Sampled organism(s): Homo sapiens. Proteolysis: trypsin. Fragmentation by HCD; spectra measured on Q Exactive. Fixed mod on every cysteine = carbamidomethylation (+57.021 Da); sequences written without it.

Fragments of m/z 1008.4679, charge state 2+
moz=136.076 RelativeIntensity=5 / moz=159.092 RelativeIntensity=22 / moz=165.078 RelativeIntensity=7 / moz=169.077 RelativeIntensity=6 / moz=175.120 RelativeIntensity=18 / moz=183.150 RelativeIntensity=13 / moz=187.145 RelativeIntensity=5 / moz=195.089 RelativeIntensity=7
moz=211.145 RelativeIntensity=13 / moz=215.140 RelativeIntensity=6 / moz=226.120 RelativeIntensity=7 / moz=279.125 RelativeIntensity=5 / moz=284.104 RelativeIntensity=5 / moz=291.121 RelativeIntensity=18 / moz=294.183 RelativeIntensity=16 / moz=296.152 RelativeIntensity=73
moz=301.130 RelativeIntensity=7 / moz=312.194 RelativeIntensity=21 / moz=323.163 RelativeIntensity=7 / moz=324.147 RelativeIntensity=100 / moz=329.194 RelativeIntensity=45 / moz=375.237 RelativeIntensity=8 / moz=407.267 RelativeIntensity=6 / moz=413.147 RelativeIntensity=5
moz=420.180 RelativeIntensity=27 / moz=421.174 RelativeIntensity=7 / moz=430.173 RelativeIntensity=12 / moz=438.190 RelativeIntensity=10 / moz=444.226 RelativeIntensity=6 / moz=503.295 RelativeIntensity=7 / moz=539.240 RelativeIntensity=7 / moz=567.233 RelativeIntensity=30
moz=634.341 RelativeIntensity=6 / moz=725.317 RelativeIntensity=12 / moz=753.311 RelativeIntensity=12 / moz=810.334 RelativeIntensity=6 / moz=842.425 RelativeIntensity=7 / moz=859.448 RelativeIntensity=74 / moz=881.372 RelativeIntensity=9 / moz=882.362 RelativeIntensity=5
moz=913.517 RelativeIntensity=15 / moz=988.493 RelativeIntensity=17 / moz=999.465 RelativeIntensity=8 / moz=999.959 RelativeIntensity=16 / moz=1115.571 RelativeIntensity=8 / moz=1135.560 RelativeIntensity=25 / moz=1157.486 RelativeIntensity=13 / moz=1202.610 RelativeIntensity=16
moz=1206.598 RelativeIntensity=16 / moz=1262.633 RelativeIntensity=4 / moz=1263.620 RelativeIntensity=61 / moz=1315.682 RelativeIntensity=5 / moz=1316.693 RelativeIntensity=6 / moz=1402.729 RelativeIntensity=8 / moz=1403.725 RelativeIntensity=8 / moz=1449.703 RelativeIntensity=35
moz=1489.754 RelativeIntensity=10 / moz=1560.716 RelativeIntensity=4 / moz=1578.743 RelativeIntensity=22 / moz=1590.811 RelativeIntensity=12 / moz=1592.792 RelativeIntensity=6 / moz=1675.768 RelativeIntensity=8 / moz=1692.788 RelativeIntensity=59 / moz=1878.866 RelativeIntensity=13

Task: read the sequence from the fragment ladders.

With m/z 1008.4679 and charge 2+, the precursor has a neutral mass of 2014.921 Da.

y ladder as read from the C-terminus, with water plus a proton (19.018) as the base:
y1 175.120: +156.102 = R
y3 375.237: +200.117 = a mass that would fit L/I + S, or T + V
y4 503.295: +128.058 = Q
y5 634.341: +131.046 = M
y7 859.448: +225.107 = a mass that would fit P + Q
y8 988.493: +129.045 = possibly E
y9 1135.560: +147.067 = F
y10 1206.598: +71.038 = A
y11 1263.620: +57.022 = G
y12 1449.703: +186.083 = W
y13 1578.743: +129.040 = E
y14 1692.788: +114.045 = N
y15 1878.866: +186.078 = W
Step from the last y ion to MH+: 137.06 = H

b series, reading in from the N-terminus, initial value a proton (1.007):
b2 324.147: +323.140 = a mass that would fit H + W
b3 438.190: +114.043 = N
b4 567.233: +129.043 = E
b5 753.311: +186.078 = W
b6 810.334: +57.023 = G
b7 881.372: +71.038 = A
b9 1157.486: +276.114 = a mass that would fit E + F

The steps fix HWNEWGAF<129.045><225.107>MQ<200.117>R, where a mass stands for residues that they leave open.

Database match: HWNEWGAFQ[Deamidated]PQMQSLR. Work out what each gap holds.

129.045 = Q[Deamidated] (calculated 129.043)
225.107 = PQ (calculated 225.111)
200.117 = SL (calculated 200.116)
The whole peptide comes to 2014.911 Da, against 2014.921 measured.

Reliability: 99%
Peak identities:
| m/z | ion |
|---|---|
| 159.092 | immonium W |
| 175.120 | y1 |
| 226.120 | internal PQ |
| 296.152 | a2 |
| 301.130 | internal WN |
| 324.147 | b2 |
| 375.237 | y3 |
| 420.180 | b3-H2O |
| 430.173 | internal WNE |
| 438.190 | b3 |
| 503.295 | y4 |
| 539.240 | a4 |
| 567.233 | b4 |
| 634.341 | y5 |
| 725.317 | a5 |
| 753.311 | b5 |
| 810.334 | b6 |
| 842.425 | y7-NH3 |
| 859.448 | y7 |
| 881.372 | b7 |
| 988.493 | y8 |
| 999.465 | parent-H2O²⁺ |
| 999.959 | parent-NH3²⁺ |
| 1135.560 | y9 |
| 1157.486 | b9 |
| 1206.598 | y10 |
| 1263.620 | y11 |
| 1449.703 | y12 |
| 1578.743 | y13 |
| 1675.768 | y14-NH3 |
| 1692.788 | y14 |
| 1878.866 | y15 |